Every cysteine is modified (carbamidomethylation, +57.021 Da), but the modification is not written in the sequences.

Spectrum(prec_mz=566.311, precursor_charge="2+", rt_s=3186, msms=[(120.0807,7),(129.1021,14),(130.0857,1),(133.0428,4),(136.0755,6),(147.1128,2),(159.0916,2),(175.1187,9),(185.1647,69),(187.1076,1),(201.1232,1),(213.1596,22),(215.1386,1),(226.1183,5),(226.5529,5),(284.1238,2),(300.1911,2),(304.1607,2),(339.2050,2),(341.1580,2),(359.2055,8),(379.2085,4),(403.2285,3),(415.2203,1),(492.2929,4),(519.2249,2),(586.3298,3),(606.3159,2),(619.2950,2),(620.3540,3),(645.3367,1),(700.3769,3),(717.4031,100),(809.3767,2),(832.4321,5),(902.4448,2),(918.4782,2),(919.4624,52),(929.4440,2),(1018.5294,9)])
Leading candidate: IVSN(deam)PQLGFR
ID confidence: 99%
Elemental formula: C51H82N14O15
Monoisotopic mass: 1130.6084 Da
Intensity explained: 83%
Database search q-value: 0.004
Protein's organism: Fervidobacterium pennivorans
Fragment ions: y1 175.12, y3 379.21, y4 492.29, y5 620.35, y6 717.40, y6 2+ 359.21, y7 832.43, y8 919.46, y9 1018.53, b2 213.16, b3 300.19, b4 415.22, y6-NH3 700.38, a2 185.16, internal VS 187.11, internal PQ 226.12, internal PQL 339.21, imm F 120.08

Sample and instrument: The sample under study is from Fervidobacterium pennivorans DSM 9078. Conditions of this sample: strain: DSM 9078; genome: CP003260. The digest was prepared with trypsin. Tandem mass spectra were obtained on Orbitrap Exploris 480.